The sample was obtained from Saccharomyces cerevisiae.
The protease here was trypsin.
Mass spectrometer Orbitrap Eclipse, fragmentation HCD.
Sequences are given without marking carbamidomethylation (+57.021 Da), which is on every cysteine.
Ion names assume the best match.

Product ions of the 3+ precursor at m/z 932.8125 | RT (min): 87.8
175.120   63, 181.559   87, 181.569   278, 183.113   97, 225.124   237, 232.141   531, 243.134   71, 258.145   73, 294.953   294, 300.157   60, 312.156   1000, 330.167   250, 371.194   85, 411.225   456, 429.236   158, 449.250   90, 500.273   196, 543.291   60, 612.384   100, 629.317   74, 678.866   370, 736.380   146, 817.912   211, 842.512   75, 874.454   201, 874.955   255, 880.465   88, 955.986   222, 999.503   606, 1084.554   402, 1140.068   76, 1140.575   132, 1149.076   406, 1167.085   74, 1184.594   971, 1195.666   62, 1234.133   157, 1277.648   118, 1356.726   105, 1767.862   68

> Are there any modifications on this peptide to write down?
Yes, list acetylation on the N-terminus and acetylation on K7.

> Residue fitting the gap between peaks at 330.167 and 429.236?
A difference of 99.069 is observed; it matches valine (V), residue mass 99.068.

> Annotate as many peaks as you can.
y1 = 175.120 | y2 = 232.141 | y8²⁺ = 449.250 | y10²⁺ = 543.291 | y13 = 1356.726 | y13²⁺ = 678.866 | y14²⁺ = 736.380 | y15²⁺ = 817.912 | y16²⁺ = 874.454 | y17²⁺ = 955.986 | y18²⁺ = 999.503 | y19²⁺ = 1084.554 | y20²⁺ = 1149.076 | y21²⁺ = 1184.594 | y22²⁺ = 1234.133 | y23²⁺ = 1277.648 | b2 = 243.134 | b3 = 330.167 | b4 = 429.236 | b5 = 500.273 | b6 = 629.317 | y8-NH3 = 880.465 | y20-H2O²⁺ = 1140.068 | b2-H2O = 225.124 | b3-H2O = 312.156 | b4-H2O = 411.225 | int(K[Acetyl]S) = 258.145 | int(EK[Acetyl]) = 300.157 | int(AEK[Acetyl]) = 371.194 | y16²⁺ 13C = 874.955 | y20-H2O²⁺ 13C = 1140.575

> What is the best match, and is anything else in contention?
{"[Acetyl]-SLSVAEK[Acetyl]SYLYDSLASTPSIRPDGR": "99%"}